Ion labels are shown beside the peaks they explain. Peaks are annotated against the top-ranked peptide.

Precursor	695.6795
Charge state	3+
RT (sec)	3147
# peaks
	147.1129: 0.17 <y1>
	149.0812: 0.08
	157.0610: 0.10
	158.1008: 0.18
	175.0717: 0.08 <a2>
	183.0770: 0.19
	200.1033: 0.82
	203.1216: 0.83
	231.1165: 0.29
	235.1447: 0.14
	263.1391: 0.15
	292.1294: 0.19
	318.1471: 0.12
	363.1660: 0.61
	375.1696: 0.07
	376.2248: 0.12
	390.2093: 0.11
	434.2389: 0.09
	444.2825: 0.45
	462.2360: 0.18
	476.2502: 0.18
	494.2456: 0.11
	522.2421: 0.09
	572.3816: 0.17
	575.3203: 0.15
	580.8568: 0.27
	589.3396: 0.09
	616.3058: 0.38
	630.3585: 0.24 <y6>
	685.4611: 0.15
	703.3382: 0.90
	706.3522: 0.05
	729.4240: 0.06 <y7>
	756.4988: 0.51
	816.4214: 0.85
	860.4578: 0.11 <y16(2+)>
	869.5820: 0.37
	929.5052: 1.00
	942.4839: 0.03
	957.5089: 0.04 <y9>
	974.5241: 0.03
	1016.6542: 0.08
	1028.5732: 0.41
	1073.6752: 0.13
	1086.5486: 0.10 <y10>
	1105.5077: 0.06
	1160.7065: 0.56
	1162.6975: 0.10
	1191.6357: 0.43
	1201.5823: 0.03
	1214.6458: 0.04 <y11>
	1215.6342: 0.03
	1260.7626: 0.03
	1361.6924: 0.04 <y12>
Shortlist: {"SDYGSTLFKENNVNAANLK": "90%"}
Molecular formula: C90H141N25O32
Precursor error: -0.4 ppm
Share of listed intensity explained: 7%
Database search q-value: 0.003
Species: Plasmodium falciparum
Observed mass: 2084.017 Da
Residues whose order the peaks leave open: S1-Y3, G4-L7, N14-L18

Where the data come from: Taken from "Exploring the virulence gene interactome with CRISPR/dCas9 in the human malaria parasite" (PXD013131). Organism of origin: Plasmodium falciparum 3D7. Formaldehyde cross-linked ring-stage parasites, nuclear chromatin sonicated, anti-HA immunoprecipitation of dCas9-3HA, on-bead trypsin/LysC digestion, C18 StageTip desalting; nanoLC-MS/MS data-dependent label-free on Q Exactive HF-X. Sample details: strain: 3D7. The sample was digested using trypsin. Setup: Q Exactive HF-X, HCD.